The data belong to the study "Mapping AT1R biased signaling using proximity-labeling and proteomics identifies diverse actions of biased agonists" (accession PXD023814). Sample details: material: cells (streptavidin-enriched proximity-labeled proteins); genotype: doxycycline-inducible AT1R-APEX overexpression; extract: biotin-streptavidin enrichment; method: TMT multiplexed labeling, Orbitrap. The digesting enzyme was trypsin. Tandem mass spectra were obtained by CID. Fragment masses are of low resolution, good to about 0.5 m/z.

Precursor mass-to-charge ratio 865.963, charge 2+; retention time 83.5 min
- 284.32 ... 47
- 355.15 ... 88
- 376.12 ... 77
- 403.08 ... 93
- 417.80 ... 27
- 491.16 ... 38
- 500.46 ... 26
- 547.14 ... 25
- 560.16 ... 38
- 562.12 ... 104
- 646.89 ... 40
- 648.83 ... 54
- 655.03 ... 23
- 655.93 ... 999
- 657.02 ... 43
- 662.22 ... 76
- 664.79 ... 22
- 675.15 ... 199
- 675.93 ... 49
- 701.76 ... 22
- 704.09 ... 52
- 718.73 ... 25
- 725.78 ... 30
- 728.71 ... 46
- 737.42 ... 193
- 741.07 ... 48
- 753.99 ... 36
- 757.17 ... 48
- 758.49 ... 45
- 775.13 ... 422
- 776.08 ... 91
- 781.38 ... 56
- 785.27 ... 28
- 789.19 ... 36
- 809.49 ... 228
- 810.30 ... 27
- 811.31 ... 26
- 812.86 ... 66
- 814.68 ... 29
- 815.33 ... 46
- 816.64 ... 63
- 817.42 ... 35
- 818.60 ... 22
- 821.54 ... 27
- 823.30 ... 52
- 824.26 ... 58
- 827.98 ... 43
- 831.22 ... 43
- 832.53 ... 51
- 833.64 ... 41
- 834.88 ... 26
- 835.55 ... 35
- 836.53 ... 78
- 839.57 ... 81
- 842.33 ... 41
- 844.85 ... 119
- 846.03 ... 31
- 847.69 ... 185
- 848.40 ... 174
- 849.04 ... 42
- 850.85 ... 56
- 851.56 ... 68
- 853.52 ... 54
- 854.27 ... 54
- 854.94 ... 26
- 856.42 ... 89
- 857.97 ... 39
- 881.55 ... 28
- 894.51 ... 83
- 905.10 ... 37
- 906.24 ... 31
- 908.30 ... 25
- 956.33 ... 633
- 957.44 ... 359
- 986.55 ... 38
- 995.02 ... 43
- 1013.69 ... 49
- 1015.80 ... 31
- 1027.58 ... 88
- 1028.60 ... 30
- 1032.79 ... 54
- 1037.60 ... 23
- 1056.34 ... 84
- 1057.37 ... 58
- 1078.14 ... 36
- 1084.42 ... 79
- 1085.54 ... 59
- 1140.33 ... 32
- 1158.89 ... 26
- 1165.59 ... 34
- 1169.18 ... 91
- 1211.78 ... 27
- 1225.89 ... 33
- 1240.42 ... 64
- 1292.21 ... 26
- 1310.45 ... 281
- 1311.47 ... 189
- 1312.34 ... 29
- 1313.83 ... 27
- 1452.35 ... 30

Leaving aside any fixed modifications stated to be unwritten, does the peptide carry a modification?
Modified: yes (acetylation on the N-terminus and a TMT 6/10/11-plex tag on K15).

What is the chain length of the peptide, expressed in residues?
15 amino acid residues.

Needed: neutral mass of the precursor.
Evaluating 2 × (m/z − 1.00728) gives 1729.911 Da.

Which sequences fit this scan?
1) [Acetyl]-AGSYPEGAPAILADK[TMT6plex] [99%]

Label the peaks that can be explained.
y1 = 376.12, b4-H2O = 403.08, y2 = 491.16, y3 = 562.12, y11++ = 655.93, y4 = 675.15, b7 = 704.09, y12++ = 737.42, b8-H2O = 757.17, b8 = 775.13, b8 13C = 776.08, y14++ = 809.49, y6-NH3 = 842.33, b9-H2O = 854.27, y7 = 956.33, y7 13C = 957.44, y8 = 1027.58, y8 13C = 1028.60, b11 = 1056.34, b11 13C = 1057.37, y9 = 1084.42, y9 13C = 1085.54, b12 = 1169.18, b13 = 1240.42, y11 = 1310.45, y11 13C = 1311.47

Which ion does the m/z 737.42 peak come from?
m/z 737.42, ion y12++, the last 12 residues (YPEGAPAILADK), charge 2+.